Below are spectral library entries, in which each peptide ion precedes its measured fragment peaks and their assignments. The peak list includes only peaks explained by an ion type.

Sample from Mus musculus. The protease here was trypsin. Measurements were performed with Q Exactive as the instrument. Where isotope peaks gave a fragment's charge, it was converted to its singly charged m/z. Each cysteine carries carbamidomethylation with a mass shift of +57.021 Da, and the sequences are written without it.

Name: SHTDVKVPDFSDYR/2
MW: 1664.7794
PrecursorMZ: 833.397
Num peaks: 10
175.119 40 y1
225.098 100 b2
326.147 5 b3
338.183 98 y2
441.176 40 b4
540.244 12 b5
687.315 17 y5
899.394 54 y7
998.476 8 y8
1126.569 16 b10
Match probability: 0.99

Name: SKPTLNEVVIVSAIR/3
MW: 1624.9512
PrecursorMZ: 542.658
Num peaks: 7
157.099 30 b3++
175.119 59 y1
216.135 45 b2
446.277 53 y4
545.345 96 y5
658.425 100 y6
757.508 53 y7
Match probability: 0.99

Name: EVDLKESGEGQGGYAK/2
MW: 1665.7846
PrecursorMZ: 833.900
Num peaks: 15
129.103 100 y1-H2O
130.087 9 y1-NH3
136.076 14 immonium Y
147.113 10 y1
200.140 5 y2-H2O
201.125 32 a2
211.108 22 b2-H2O
218.151 9 y2
229.118 9 b2
326.136 26 b3-H2O
344.146 17 b3
438.241 7 y4
495.261 10 y5
953.423 9 y10
1082.476 25 y11
Match probability: 0.99